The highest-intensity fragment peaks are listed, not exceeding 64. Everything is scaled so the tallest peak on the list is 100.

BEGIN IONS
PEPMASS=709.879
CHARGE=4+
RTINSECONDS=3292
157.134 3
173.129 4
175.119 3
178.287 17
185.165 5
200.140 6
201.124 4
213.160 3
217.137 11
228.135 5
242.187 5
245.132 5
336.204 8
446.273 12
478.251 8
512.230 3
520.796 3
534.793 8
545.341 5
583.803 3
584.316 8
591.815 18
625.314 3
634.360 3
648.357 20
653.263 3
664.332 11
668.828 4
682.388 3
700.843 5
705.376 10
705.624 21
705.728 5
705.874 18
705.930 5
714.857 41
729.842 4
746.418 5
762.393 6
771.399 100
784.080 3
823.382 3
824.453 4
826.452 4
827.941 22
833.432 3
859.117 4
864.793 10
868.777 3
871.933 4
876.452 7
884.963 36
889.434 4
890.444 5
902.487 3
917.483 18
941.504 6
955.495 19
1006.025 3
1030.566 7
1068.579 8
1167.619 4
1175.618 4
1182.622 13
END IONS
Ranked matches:
1. MLNKPVE(me)ELNIITC(cam)HLGNGGSVSAIR (65%)
2. MLNK(me)PVEELNIITC(cam)HLGNGGSVSAIR (10%)
Neutral mass: 2835.487 Da
Fragment assignments (best match):
175.12	y1+
200.14	int(LN-CO)
217.14	a2+
228.14	int(LN)
245.13	b2+
446.27	y4+
478.25	b8++
512.23	int(ITC(cam)H)
534.79	b9++
545.34	y5+
591.82	b10++
648.36	b11++
664.33	y13++
705.38	precursor-H2O++++
705.62	precursor-NH3++++
705.87	precursor-NH3++++ 13C
714.86	y14++
746.42	y8+
762.39	y15-H2O++
771.40	y15++
784.08	y22+++
826.45	b7+
827.94	y16++
864.79	y24+++
876.45	y17-NH3++
884.96	y17++
902.49	y25+++
917.48	y10+
941.50	y18++
955.50	b8+
1006.03	y19++
1030.57	y11+
1068.58	b9+
1167.62	y12+
1175.62	y22++
1182.62	b10+

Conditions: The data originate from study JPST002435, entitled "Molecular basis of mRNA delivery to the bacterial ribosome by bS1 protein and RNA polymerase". The analysed material came from Escherichia coli. Recorded for this sample: fraction: peptide SEC fraction 7. Protease: trypsin. These are HCD spectra acquired on Orbitrap Fusion Lumos.